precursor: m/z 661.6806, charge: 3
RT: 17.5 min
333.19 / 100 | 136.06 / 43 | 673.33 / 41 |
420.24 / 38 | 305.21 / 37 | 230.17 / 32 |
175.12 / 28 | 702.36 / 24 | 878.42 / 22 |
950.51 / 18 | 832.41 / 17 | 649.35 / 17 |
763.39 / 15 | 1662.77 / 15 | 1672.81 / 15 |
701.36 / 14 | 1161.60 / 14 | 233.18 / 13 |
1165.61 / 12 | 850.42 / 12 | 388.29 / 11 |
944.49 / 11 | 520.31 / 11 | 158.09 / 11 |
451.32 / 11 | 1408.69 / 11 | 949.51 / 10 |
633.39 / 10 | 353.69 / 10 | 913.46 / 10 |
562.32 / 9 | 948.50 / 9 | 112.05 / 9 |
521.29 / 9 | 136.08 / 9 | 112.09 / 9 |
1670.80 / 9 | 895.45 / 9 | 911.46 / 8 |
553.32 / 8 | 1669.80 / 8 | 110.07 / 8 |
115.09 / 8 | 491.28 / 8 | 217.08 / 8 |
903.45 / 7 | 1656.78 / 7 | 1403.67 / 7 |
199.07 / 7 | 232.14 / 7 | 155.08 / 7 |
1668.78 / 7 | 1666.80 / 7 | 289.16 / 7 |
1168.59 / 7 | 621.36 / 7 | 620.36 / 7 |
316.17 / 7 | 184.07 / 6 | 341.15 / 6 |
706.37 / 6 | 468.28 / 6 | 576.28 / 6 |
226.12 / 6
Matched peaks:
- 112.09: imm. R-NH3
- 158.09: y(1)-NH3
- 175.12: y(1)
- 226.12: internal PGA
- 232.14: y(2)
- 305.21: intact tag
- 333.19: y(3)
- 341.15: internal PGAD
- 420.24: b(1)
- 491.28: b(2)
- 553.32: y(8) 2+
- 562.32: b(3)
- 576.28: y(6)
- 673.33: y(7)
- 702.36: y(12)-H2O 2+
- 706.37: b(5)
- 763.39: b(6)
- 850.42: a(7)
- 878.42: b(7)
Suggested sequence: [TMTpro]-DAAGSGDK[TMTpro]PGADTGR [almost certain]
Chemical formula: C69[13C]14H137N21[15N]4O30
Matched intensity: 44%
Protein match: Large ribosomal subunit protein mL53 (MRPL53, Q96EL3)
Position in protein: 98-112
Protein's organism: Homo sapiens
Precursor neutral mass: 1982.020 Da
Stretches of unproven order: G4-S5, G10-D12

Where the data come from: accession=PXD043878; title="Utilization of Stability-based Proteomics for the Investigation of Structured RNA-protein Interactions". The material is from Homo sapiens. Digestion enzyme: trypsin. Spectra were recorded on Orbitrap Exploris 480 using HCD fragmentation.